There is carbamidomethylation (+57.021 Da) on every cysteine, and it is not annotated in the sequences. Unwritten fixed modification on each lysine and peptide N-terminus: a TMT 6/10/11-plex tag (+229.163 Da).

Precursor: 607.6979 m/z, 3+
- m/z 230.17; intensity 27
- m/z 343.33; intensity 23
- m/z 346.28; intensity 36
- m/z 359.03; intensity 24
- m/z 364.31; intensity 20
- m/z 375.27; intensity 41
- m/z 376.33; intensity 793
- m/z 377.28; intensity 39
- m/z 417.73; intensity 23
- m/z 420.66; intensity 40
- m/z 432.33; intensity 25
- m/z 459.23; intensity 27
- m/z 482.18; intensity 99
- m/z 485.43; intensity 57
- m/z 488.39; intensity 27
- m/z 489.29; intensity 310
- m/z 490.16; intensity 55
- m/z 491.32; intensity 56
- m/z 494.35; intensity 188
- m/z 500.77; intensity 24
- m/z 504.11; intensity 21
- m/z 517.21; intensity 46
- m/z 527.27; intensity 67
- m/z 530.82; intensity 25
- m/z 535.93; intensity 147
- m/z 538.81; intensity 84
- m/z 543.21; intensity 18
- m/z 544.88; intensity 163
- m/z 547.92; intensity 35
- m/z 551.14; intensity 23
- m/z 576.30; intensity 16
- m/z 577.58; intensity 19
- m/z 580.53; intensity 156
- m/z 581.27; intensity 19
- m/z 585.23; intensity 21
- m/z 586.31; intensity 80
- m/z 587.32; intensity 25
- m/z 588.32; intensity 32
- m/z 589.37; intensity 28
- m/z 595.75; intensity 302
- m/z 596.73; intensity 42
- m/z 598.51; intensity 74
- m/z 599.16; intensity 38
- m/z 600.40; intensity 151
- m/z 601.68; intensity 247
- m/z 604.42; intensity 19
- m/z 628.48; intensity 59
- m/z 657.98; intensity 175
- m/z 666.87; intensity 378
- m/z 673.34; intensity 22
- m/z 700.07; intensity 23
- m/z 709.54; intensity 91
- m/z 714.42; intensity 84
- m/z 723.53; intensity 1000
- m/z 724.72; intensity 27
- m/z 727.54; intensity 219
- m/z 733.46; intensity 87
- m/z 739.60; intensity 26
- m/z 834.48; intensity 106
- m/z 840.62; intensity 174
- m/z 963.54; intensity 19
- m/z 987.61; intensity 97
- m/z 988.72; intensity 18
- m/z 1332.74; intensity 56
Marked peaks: 376.33 -> y1+ | 489.29 -> y2+ | 604.42 -> y3+ | 733.46 -> y4+ | 834.48 -> y5+ | 417.73 -> y5++ | 491.32 -> y6++ | 547.92 -> y7++ | 343.33 -> b1+ | 527.27 -> b3+ | 628.48 -> b4+ | 727.54 -> b5+ | 840.62 -> b6+ | 987.61 -> b7+ | 494.35 -> b7++ | 544.88 -> b8++ | 1332.74 -> b10+ | 666.87 -> b10++ | 723.53 -> b11++ | 586.31 -> y3-H2O+ | 482.18 -> y6-H2O++ | 538.81 -> y7-H2O++ | 588.32 -> y8-H2O++ | 709.54 -> b5-H2O+ | 485.43 -> b7-H2O++ | 535.93 -> b8-H2O++ | 657.98 -> b10-H2O++ | 714.42 -> b11-H2O++ | 600.40 -> a4+ or b9-H2O++ | 601.68 -> parent-H2O+++ | 377.28 -> y1+ isotope | 490.16 -> y2+ isotope | 587.32 -> y3-H2O+ isotope | 988.72 -> b7+ isotope
Sequences that fit:
- IIATVLM(+15.99)TEDIK | 99%
Modifications: oxidation on M7 | Formula: C76[13C]8H147N15[15N]2O24S | Precursor error: -0.9 ppm | Backbone bonds with an ion: 10 of 11 | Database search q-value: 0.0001 | Protein match: Eukaryotic translation initiation factor 4 gamma 1 (EIF4G1, Q04637) | Residues: 715-726 | Species: Homo sapiens | Precursor neutral mass: 1820.072 Da | Order not fixed by the main ion series: I2-A3

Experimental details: Sample organism: Homo sapiens. Protein cleavage by trypsin. Note that the data were acquired on Orbitrap Fusion Lumos with CID fragmentation. Fragment m/z values are accurate only to about 0.5.